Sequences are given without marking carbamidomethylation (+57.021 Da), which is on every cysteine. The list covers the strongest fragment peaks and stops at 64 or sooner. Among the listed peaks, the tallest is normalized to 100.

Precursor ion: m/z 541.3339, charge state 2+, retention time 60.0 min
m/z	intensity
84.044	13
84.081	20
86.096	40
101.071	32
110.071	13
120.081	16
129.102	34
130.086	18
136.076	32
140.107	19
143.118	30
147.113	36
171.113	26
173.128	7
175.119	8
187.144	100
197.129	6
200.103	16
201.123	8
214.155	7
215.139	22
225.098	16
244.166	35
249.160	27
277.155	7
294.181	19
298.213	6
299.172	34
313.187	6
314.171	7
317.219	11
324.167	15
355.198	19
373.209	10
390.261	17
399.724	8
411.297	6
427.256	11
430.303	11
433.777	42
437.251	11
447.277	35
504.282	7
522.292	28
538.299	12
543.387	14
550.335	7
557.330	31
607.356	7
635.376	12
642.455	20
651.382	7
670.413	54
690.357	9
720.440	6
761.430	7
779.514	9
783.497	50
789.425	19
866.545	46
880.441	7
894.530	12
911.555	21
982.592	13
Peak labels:
mz,ion
147.113,y1
244.166,y2
373.209,y3
557.330,y4
670.413,y5
783.497,y6
911.555,y7
982.592,y8
171.113,b2
299.172,b3
129.102,y1-H2O
130.086,y1-NH3
355.198,y3-H2O
894.530,y7-NH3
447.277,y7-H2O²⁺
143.118,a2
313.187,AQI internal
411.297,ILK(prop) internal
427.256,LK(prop)E internal
84.044,E-H2O immonium
84.081,K-NH3 immonium
86.096,L/I immonium
101.071,Q immonium
Leading candidate: VAQILK(prop)EPK (probable, 90%)
Mods: propionylation on K6; Calculated mass: 1080.6543 Da; Precursor mass error: -1.0 ppm; Matched intensity: 47%; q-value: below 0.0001; From protein: ATP synthase peripheral stalk subunit OSCP, mitochondrial (ATP5PO, P48047); Location: 65-73; Neutral mass: 1080.653 Da; Order not shown by the fragments: none

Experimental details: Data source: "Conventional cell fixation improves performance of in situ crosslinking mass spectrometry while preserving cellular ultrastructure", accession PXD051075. Organisms in this study: Escherichia coli and Homo sapiens. Conditions of this sample: strain: A549; material: cells; treatment: 4% formaldehyde fixation; dose: 1 mM labeling reagent; time: 30 min labeling; medium: Ham's F-12K with 10% FBS. Digestion of the proteins employed trypsin. Instrument: Orbitrap Eclipse, HCD.